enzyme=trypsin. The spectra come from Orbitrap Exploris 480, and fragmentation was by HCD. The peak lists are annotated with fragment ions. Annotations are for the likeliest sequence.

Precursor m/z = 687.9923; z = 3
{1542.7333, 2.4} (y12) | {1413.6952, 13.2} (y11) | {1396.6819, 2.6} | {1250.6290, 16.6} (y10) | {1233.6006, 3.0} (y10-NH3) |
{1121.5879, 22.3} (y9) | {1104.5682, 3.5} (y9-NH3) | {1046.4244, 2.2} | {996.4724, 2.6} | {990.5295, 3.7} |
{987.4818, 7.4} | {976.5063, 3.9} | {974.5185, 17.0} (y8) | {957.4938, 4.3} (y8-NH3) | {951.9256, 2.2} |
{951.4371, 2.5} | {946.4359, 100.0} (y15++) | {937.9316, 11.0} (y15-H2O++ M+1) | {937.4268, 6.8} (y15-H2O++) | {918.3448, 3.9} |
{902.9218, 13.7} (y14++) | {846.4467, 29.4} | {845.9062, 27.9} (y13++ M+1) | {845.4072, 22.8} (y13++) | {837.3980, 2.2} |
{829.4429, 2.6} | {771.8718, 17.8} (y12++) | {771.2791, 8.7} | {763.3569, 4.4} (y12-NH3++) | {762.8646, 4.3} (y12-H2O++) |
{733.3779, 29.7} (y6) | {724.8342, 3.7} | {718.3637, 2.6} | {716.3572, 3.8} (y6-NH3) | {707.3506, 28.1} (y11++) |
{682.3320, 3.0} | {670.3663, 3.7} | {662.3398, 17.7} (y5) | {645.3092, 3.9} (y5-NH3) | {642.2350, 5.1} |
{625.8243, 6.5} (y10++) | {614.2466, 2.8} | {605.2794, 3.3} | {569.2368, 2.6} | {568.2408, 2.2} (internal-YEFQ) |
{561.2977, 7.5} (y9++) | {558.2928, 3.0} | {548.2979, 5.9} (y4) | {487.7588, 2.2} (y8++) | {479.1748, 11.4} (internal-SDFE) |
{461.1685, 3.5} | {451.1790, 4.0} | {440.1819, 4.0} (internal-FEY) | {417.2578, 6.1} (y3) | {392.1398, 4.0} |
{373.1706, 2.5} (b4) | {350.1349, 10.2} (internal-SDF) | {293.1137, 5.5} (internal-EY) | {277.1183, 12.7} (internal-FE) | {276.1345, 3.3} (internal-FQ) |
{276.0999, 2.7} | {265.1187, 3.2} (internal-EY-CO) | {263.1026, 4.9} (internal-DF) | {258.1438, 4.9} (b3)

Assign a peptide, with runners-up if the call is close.
AVSDFEYEFQLANMNRK
Chance of being right: 99%
Other possibilities: none in contention

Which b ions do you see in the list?
b3 and b4.

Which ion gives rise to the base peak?
Ion: y15++. m/z: 946.4359. Corresponds to the last 15 residues (SDFEYEFQLANMNRK), charge 2+.